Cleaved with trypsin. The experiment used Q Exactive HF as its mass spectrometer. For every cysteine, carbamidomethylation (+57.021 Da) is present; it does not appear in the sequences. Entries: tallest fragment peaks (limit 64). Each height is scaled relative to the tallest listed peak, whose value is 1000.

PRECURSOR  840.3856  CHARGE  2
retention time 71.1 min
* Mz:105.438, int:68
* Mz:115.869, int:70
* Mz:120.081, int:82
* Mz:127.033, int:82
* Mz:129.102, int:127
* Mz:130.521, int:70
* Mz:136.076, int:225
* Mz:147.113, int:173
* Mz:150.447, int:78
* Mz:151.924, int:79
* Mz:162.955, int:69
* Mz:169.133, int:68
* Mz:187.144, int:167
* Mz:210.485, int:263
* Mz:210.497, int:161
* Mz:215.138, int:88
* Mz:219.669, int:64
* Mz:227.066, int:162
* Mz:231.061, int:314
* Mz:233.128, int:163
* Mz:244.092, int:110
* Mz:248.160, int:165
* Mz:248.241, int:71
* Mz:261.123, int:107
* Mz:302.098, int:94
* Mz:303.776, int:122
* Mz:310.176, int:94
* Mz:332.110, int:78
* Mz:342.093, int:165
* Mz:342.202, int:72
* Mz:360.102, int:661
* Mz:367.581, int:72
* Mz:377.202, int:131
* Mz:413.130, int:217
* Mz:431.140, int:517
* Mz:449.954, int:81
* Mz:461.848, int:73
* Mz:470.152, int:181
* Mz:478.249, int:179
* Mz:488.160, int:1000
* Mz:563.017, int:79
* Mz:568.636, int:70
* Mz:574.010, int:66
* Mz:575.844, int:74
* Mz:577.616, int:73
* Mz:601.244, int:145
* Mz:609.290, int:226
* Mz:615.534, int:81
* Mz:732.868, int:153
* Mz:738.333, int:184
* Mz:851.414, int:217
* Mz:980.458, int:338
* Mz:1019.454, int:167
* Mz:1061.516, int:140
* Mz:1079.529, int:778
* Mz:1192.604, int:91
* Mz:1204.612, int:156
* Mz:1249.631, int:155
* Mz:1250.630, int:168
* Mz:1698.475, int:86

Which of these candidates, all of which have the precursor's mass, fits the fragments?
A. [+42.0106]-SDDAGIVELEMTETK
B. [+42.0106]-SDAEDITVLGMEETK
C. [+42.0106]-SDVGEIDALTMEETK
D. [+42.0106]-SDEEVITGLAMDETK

Answer: A ([+42.0106]-SDDAGIVELEMTETK). How many b and y ions match? 15 for A, 3 for B, 5 for C and 3 for D.

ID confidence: 99%
Interpreted peaks: 129.102 (y1-H2O+); 147.113 (y1+); 227.066 (b2-H2O+); 231.061 (DD internal); 244.092 (DAG internal); 248.160 (y2+); 302.098 (DDA internal); 332.110 (a3+); 342.093 (b3-H2O+); 342.202 (IVE internal); 360.102 (b3+); 377.202 (y3+); 413.130 (b4-H2O+); 431.140 (b4+); 470.152 (b5-H2O+); 478.249 (y4+); 488.160 (b5+); 601.244 (b6+); 609.290 (y5+); 738.333 (y6+); 851.414 (y7+); 980.458 (y8+); 1061.516 (y9-H2O+); 1079.529 (y9+); 1192.604 (y10+); 1249.631 (y11+); 1250.630 (y11+ iso1)